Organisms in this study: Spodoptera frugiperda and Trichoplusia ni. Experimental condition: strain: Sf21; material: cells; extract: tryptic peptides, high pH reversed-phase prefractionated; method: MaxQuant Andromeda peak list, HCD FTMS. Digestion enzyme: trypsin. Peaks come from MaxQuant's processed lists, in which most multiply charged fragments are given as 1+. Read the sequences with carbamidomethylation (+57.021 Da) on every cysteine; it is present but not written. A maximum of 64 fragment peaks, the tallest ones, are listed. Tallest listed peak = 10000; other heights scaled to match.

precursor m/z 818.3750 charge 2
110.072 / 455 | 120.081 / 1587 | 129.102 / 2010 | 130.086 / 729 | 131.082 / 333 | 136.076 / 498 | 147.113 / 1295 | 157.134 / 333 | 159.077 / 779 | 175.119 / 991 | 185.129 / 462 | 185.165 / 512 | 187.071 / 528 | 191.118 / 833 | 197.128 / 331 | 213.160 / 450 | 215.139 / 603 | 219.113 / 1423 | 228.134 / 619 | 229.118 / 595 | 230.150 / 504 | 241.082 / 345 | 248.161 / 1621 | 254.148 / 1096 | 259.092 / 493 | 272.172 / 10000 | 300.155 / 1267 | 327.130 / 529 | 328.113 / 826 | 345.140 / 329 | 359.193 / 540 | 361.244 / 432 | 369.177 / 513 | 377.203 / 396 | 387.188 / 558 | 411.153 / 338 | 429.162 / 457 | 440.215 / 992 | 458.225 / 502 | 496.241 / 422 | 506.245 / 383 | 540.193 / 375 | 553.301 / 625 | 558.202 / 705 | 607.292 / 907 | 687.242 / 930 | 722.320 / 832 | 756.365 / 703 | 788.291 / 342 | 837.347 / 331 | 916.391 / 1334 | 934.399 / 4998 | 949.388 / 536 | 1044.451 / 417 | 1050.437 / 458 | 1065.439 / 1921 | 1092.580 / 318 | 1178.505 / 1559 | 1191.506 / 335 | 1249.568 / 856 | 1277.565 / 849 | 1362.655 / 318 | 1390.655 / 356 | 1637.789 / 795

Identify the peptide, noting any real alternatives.
1. GTLDALMPDDTEETK [very high, 99%]

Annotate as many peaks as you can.
y1 147.113
y2 248.161
y3 377.203
y4 506.245
y5 607.292
y6 722.320
y7 837.347
y8 934.399
y9 1065.439
y11 1249.568
b2 159.077
b4 387.188
b5 458.225
y1-H2O 129.102
y1-NH3 130.086
y2-H2O 230.150
y3-H2O 359.193
y8-H2O 916.391
b3-H2O 254.148
b4-H2O 369.177
b5-H2O 440.215
b6-H2O 553.301
a2 131.082
AL-CO internal 157.134
AL internal 185.129
DA internal 187.071
TL-H2O internal 197.128
TL internal 215.139
LD internal 229.118
EE-H2O internal 241.082
EE internal 259.092
LDA internal 300.155
PDD internal 328.113
PDDT internal 429.162
PDDTE internal 558.202
PDDTEE internal 687.242

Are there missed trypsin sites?
None were missed.

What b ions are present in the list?
b2, b4 and b5.